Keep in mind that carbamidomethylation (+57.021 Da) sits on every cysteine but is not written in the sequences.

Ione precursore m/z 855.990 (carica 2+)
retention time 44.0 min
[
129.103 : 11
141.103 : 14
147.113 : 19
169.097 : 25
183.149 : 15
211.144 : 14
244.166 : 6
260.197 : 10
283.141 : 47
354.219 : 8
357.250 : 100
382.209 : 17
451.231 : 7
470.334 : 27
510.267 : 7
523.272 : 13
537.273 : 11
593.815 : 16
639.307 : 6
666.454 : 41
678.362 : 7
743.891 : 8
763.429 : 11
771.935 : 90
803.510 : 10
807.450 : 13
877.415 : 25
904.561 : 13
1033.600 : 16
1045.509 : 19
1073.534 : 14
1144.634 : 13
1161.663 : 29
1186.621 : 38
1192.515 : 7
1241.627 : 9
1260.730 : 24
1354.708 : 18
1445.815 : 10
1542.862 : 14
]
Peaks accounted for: y1-H2O = 129.103 | a2 = 141.103 | y1 = 147.113 | b2 = 169.097 | int(LP-CO) = 183.149 | int(LP) = 211.144 | y2 = 260.197 | int(PGQ) = 283.141 | y3 = 357.250 | int(PGQV) = 382.209 | b5 = 451.231 | y4 = 470.334 | int(PGQVQ) = 510.267 | int(PGQVQE) = 639.307 | y6 = 666.454 | b7 = 678.362 | y14-NH3²⁺ = 763.429 | y14²⁺ = 771.935 | y7 = 803.510 | y15²⁺ = 807.450 | y8 = 904.561 | y9 = 1033.600 | b10 = 1045.509 | y10-NH3 = 1144.634 | y10 = 1161.663 | b12 = 1241.627 | y11 = 1260.730 | b13 = 1354.708 | y13 = 1445.815 | y14 = 1542.862
Peptide: PAPGQVQETHPVLPLK
Conf.: 90%
Lower-ranked matches: none in contention
Modified residues: none; Molecular formula: C78H127N21O22; Bonds covered: 13 of 15; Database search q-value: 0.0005; Protein: Involucrin (IVL, A0ABI0P6Q9); Species: Bos taurus; Neutral mass: 1709.965 Da; Residues the ladder does not order: G4-Q5, P11-V12

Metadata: Material from Bos taurus was analysed. Sample conditions: strain: Holstein; material: rumen epithelium. Digestion enzyme: trypsin. Run on Q Exactive HF, fragmented with HCD.